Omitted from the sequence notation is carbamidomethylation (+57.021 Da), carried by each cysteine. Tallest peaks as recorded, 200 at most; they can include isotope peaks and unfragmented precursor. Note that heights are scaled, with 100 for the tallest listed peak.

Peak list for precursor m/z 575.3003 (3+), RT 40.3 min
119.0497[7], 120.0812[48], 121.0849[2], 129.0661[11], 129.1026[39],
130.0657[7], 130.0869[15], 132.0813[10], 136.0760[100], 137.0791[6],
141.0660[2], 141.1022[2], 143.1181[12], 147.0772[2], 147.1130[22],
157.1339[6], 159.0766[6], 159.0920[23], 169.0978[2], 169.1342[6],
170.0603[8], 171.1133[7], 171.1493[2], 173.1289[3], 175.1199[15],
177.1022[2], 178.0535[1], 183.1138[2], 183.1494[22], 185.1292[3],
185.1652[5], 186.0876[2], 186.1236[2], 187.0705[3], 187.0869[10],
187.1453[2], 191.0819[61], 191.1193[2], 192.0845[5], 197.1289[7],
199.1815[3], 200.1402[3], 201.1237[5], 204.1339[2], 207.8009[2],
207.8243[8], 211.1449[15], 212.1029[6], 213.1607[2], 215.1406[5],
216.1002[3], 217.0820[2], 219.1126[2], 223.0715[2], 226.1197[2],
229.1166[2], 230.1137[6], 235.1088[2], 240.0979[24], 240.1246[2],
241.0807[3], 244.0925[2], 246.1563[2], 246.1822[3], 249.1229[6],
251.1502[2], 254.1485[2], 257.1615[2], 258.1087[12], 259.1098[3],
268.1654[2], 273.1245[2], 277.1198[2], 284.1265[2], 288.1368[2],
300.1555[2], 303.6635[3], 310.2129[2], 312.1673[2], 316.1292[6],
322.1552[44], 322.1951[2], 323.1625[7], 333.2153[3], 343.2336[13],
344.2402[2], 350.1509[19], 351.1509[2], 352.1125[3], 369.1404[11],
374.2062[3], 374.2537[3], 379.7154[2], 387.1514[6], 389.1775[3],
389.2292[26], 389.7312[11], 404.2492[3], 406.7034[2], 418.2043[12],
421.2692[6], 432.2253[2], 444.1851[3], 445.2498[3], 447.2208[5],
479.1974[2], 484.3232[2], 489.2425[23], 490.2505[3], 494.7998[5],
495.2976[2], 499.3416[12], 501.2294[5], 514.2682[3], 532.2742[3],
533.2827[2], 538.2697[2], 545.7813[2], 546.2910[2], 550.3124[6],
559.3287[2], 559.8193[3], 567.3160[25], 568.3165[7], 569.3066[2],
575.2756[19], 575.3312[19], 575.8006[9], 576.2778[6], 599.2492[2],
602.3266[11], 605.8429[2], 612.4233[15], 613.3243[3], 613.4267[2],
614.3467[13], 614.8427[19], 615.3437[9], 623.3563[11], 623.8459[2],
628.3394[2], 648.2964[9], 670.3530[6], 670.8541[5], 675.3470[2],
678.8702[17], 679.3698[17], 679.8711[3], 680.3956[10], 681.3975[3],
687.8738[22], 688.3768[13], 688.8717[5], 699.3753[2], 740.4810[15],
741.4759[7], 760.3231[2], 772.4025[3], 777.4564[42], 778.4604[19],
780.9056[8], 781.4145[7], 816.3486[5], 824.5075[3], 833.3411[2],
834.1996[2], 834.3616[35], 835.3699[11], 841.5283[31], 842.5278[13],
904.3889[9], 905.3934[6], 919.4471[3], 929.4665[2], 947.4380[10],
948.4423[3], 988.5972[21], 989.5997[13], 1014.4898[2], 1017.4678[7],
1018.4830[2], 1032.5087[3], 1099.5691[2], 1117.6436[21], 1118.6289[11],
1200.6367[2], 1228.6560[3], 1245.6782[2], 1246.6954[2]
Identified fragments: y1 +K at 147.11, y2 +V at 246.18, y3 +P at 343.23, y4 +R at 499.34, y5 +L at 612.42, y6 +Q at 740.48, y7 +T at 841.53, y7++ at 421.27, y8 +F at 988.60, y8++ at 494.80, y9 +E at 1117.64, y9++ at 559.33, y10 +Q at 1245.68, y10++ at 623.36, y11++ +E at 687.87, y12++ +W at 780.91, b2 +YW at 350.15, b3 +E at 479.20, y1-H2O at 129.10, y1-NH3 at 130.09, y7-NH3 at 824.51, y9-H2O++ at 550.31, y10-NH3 at 1228.66, y10-H2O++ at 614.35, y10-NH3++ at 614.84, y11-H2O++ at 678.87, y11-NH3++ at 679.37, y12-NH3++ at 772.40, a2 at 322.16, parent-H2O+++ at 569.31, internal PV-CO at 169.13, internal PV at 197.13, internal TQ-H2O at 212.10, internal TQ at 230.11, internal EQ-H2O at 240.10, internal FT at 249.12, internal EQ at 258.11, internal EF-H2O at 259.11, internal EF at 277.12, internal WE-CO at 288.14, internal WE at 316.13, internal EQE-H2O at 369.14, internal EQE at 387.15, imm F at 120.08, imm Y at 136.08, imm W at 159.09, imm F 13C at 121.08, imm Y 13C at 137.08, y3 13C at 344.24, b2 13C at 351.15, y8++ 13C at 495.30, y5 13C at 613.43, y10-NH3++ 13C at 615.34, y11-NH3++ 13C at 679.87, y11++ 13C at 688.38, y12++ 13C at 781.41, y7 13C at 842.53, y8 13C at 989.60
Best hit: YWEQEFTQLRPVK
Probability correct: 99%
Modified residues: none; Precursor mass error: +3.5 ppm; Share of listed intensity explained: 49%; Bond coverage: 12 of 12; Neutral mass: 1722.879 Da; Residues the ladder does not order: none
Apparently also in the isolation window: KAGEDFEGIPIYASVK [z=3] - b2 at 200.14, b3 at 257.16, y3 at 333.22, y4 at 404.25, b5 at 501.23, y5 at 567.32, b6 at 648.30, y6 at 680.40, y7 at 777.46, b8 at 834.36

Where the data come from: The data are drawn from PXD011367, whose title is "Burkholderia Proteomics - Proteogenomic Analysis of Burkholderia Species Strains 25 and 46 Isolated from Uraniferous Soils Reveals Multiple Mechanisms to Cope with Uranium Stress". Taxonomy: Burkholderia sp. H5.7(2011). Protease: trypsin. Data were collected on Q Exactive.